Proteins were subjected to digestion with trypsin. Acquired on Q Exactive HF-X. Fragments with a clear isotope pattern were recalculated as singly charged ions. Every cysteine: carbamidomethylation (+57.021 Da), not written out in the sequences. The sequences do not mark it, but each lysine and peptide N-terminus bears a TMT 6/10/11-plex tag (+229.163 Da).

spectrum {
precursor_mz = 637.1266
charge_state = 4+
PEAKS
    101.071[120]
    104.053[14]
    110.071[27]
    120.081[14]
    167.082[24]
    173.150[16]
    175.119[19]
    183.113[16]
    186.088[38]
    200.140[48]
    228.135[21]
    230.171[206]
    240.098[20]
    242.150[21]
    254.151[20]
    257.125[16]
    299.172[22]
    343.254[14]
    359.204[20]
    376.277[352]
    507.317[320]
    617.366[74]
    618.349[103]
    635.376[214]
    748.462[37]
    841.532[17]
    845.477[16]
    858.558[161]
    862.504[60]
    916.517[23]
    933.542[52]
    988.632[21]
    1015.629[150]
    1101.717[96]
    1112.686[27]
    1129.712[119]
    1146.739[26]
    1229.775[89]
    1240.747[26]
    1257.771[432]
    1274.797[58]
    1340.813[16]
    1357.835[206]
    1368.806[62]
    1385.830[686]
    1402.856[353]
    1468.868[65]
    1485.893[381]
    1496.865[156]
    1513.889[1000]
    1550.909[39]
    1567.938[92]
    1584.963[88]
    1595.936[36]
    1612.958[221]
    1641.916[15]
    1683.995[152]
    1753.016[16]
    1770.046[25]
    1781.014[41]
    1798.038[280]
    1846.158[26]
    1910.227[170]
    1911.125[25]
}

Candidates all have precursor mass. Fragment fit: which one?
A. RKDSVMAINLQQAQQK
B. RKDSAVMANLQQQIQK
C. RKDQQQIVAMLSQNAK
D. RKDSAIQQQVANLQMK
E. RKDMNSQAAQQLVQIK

Pick D, RKDSAIQQQVANLQMK. Counting the matched b and y ions gives 2 for A, 2 for B, 3 for C, 15 for D and 2 for E.

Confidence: 99%
Explained peaks:
* 101.071 = imm(Q)
* 104.053 = imm(M)
* 186.088 = int(AN)
* 200.140 = int(QV-28)
* 228.135 = int(QV)
* 230.171 = whole tag
* 242.150 = int(IQ)
* 257.125 = int(QQ)
* 299.172 = int(QVA)
* 376.277 = y1
* 507.317 = y2
* 617.366 = y3-18
* 618.349 = y3-17
* 635.376 = y3
* 748.462 = y4
* 841.532 = b3-17
* 845.477 = y5-17
* 858.558 = b3
* 862.504 = y5
* 916.517 = y6-17
* 933.542 = y6
* 1101.717 = a6
* 1112.686 = b6-17
* 1129.712 = b6
* 1229.775 = a7
* 1240.747 = b7-17
* 1257.771 = b7
* 1357.835 = a8
* 1368.806 = b8-17
* 1385.830 = b8
* 1485.893 = a9
* 1496.865 = b9-17
* 1513.889 = b9
* 1584.963 = a10
* 1595.936 = b10-17
* 1612.958 = b10
* 1683.995 = b11
* 1770.046 = a12
* 1781.014 = b12-17
* 1798.038 = b12
* 1911.125 = b13